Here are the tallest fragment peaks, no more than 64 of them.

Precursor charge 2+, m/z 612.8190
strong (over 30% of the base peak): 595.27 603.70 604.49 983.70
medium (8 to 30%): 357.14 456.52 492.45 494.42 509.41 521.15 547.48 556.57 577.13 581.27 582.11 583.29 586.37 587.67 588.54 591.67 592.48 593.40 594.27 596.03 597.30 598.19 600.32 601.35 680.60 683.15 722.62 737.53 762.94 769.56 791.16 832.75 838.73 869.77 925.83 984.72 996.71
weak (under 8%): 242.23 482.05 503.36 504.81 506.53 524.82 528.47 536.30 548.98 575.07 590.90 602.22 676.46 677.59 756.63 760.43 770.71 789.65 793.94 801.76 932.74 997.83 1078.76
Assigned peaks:
494.42  y4
722.62  y6
869.77  y7
983.70  y8
492.45  y8++
556.57  y9++
242.23  b2
503.36  b4
832.75  b7
1078.76  b9
592.48  y5-NH3
603.70  precursor-H2O++
593.40  y5-NH3 isotope
984.72  y8 isotope
Best hit: LQNM(ox)IDTVFK
Confidence: 99%
Elemental formula: C54H89N13O17S | Monoisotopic mass: 1223.6220 Da | Precursor error: +1.2 ppm | Share of listed intensity explained: 31% | Backbone bonds with an ion: 7 of 9 | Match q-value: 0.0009 | Protein: Eukaryotic translation initiation factor 3 subunit F (SELMODRAFT_127524, D8QX02) | Residues: 193-202 | Species: Selaginella moellendorffii

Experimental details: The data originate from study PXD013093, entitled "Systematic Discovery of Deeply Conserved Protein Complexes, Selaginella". The sample was prepared from Selaginella moellendorffii. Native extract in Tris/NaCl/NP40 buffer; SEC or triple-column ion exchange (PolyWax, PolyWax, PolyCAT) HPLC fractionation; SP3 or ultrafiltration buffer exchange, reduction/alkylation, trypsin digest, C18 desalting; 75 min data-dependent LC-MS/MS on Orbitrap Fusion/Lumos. The enzyme used for digestion was trypsin. Recorded on Orbitrap Fusion Lumos. The fragment scans are low resolution (about ±0.5 m/z).